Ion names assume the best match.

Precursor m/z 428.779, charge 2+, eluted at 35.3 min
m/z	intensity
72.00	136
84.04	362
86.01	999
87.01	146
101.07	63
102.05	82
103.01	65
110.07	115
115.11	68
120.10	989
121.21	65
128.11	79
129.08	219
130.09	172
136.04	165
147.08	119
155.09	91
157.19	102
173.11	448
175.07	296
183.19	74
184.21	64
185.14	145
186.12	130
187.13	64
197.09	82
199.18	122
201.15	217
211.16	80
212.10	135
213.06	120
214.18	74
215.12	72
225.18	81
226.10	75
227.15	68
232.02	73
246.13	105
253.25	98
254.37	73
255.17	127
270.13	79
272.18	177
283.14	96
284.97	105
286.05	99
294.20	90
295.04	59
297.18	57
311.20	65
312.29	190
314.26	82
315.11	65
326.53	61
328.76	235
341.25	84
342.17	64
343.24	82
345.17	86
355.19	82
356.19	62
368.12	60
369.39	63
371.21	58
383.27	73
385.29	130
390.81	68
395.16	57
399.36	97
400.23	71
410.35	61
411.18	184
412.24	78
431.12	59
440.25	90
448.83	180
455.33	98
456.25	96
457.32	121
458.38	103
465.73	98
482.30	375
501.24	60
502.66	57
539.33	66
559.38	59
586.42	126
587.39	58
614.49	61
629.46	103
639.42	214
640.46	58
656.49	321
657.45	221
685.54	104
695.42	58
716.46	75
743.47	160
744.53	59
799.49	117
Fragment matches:
- y1, 147.08
- y2, 246.13
- y3, 345.17
- y5, 559.38
- y6, 656.49
- y6 2+, 328.76
- y7, 743.47
- b2, 201.15
- b4, 399.36
- y1-H2O, 129.08
- b2-H2O, 183.19
- a2, 173.11
- a3, 270.13
- imm V, 72.00
- y7 M+1, 744.53
Possible peptides:
1) ISPTLVVK	99%
Modifications: none; Formula: C40H73N9O11; Theoretical neutral mass: 855.5430 Da; Precursor neutral mass: 855.543 Da

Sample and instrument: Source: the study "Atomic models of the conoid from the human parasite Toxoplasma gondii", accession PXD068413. This one is from Toxoplasma gondii. Digested with trypsin. Note that the instrument was Orbitrap Eclipse. The fragment scans are low resolution (about ±0.5 m/z).